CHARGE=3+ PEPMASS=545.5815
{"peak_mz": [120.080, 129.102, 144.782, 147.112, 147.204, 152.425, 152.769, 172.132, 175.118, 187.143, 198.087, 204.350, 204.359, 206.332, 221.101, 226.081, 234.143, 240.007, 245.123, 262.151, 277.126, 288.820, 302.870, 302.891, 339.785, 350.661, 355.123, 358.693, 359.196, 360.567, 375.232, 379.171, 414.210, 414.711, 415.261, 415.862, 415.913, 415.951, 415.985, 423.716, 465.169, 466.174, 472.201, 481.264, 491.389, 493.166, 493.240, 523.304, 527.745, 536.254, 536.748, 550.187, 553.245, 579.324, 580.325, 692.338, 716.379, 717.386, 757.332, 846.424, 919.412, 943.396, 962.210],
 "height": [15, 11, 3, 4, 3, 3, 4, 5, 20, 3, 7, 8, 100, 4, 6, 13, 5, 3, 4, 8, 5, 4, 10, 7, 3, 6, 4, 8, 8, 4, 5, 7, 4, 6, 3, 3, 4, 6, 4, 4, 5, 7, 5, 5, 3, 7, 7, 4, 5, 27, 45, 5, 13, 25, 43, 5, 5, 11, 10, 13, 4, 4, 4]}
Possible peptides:
#1 RHSGDFGADAQGAMSK [probable, 90%]
Theoretical neutral mass: 1633.7267 Da; Precursor mass error: -2.5 ppm; Bond coverage: 7 of 15; Precursor neutral mass: 1633.723 Da; Residues whose order the peaks leave open: R1-D5, A8-D9, A10-Q11, G12-M14
Interpreted peaks: 120.080 is Imm-F, 129.102 is y1-H2O, 147.112 is y1, 234.143 is y2, 277.126 is b5^2+, 350.661 is b6^2+, 379.171 is b7^2+, 472.201 is b9^2+, 493.240 is y5, 553.245 is b5, 692.338 is y7, 757.332 is b7, 943.396 is b9

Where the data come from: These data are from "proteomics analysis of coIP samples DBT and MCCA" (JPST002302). Biological source: Mus musculus. The sample: treatment: anti-DBT antibody pull-down. The protease used was trypsin. Fragmentation was carried out by HCD, with Q Exactive as the instrument.